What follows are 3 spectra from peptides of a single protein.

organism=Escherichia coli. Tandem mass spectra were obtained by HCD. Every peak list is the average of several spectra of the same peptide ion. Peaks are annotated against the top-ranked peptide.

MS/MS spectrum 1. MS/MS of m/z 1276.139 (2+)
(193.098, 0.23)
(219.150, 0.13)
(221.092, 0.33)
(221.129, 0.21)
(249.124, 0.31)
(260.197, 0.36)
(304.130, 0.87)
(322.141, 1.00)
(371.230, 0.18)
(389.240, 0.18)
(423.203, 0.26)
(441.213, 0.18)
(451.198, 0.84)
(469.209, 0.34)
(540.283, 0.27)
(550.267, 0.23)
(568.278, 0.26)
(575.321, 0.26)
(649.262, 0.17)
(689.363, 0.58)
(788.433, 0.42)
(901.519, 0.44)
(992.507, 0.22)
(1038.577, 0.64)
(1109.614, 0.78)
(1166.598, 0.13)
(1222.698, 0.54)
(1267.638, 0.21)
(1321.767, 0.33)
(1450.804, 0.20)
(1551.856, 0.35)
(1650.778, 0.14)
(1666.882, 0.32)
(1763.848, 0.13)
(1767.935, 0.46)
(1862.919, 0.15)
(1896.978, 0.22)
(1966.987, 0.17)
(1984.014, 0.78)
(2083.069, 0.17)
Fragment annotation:
- b3, 322.141
- b3-H2O, 304.130
- b4-H2O, 451.198
- y9, 1109.614
- y17, 1984.014
- y8, 1038.577
- y5, 689.363
- y10, 1222.698
- y15, 1767.935
- y7, 901.519
- y6, 788.433
- y2, 260.197
- y13, 1551.856
- b4, 469.209
- y11, 1321.767
- b2, 221.092
- y14, 1666.882
- TF internal, 249.124
- a5, 540.283
- y4, 575.321
- b5, 568.278
- a2, 193.098
- b5-H2O, 550.267
- y16, 1896.978
- y17²⁺, 992.507
- precursor-NH3²⁺, 1267.638
- TF-CO internal, 221.129
- y12, 1450.804
- a4, 441.213
- y3, 389.240
- y3-H2O, 371.230
- y17-NH3, 1966.987
- y18, 2083.069
- b17, 1862.919
- b15, 1650.778
- b16, 1763.848
Rank 1: GYTFVSETDTEVIAHLVNWELK (very high, 99%)

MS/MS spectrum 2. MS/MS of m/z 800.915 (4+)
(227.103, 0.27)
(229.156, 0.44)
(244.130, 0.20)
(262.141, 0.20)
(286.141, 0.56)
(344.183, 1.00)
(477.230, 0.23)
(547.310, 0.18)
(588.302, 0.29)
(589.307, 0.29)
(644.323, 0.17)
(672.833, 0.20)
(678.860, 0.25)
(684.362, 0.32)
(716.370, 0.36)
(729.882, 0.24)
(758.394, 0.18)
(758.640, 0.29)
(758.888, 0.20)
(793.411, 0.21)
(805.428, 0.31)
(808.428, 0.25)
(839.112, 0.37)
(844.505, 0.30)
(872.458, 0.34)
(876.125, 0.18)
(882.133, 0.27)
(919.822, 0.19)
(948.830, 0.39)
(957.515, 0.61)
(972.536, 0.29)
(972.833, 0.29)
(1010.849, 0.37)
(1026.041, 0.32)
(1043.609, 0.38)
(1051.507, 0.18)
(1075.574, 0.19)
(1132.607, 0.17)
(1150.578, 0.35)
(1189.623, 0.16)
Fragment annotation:
- y17²⁺, 957.515
- b3, 286.141
- y25³⁺, 948.830
- y27³⁺, 1010.849
- y22³⁺, 839.112
- y12²⁺, 716.370
- b11, 1150.578
- y15²⁺, 872.458
- y18²⁺, 1026.041
- y18³⁺, 684.362
- y27⁴⁺ iso1, 758.640
- y23³⁺, 882.133
- y14²⁺, 808.428
- y4, 477.230
- b15²⁺, 793.411
- y2-H2O, 244.130
- b13²⁺, 672.833
- y27⁴⁺ iso2, 758.888
- y2, 262.141
- y24³⁺, 919.822
- y19²⁺, 1075.574
- y27⁴⁺, 758.394
- b10, 1051.507
- b12²⁺, 644.323
- y21²⁺, 1189.623
Rank 1: GLDASIEHDIVHGLQALPSRIEQMLSQDK (very high, 99%)

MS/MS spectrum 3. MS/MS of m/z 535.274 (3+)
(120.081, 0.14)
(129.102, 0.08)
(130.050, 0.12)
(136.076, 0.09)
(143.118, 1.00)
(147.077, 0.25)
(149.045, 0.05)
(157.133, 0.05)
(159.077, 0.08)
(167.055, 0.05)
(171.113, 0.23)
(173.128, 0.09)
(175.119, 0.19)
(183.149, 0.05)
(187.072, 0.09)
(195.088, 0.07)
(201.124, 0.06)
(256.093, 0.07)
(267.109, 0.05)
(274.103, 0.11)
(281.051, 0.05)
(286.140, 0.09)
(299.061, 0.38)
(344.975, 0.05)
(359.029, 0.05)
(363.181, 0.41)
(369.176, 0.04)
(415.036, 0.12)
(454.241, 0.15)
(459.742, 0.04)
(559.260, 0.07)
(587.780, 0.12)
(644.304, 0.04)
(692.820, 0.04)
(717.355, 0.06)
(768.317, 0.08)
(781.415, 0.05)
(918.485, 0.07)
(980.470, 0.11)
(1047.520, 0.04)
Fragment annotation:
- a2, 143.118
- y1, 147.077
- b2, 171.113
- y4, 454.241
- y1-NH3, 130.050
- DAS internal, 274.103
- DA internal, 187.072
- SI-CO internal, 173.128
- b3, 286.140
- AS internal, 159.077
- DAS-H2O internal, 256.093
- y8, 918.485
- HG internal, 195.088
- SI internal, 201.124
- y13²⁺, 717.355
- y7, 781.415
- EH internal, 267.109
- y9, 1047.520
- y8²⁺, 459.742
Rank 1: GLDASIEHDIVHGLQ (very high, 99%)

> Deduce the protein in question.
Glutamine--fructose-6-phosphate aminotransferase [isomerizing] (glmS, P17169).

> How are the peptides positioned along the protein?
GYTFVSETDTEVIAHLVNWELK (116-137), GLDASIEHDIVHGLQ (425-439), GLDASIEHDIVHGLQALPSRIEQMLSQDK (425-453).

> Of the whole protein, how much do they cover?
51/609 residues (8%).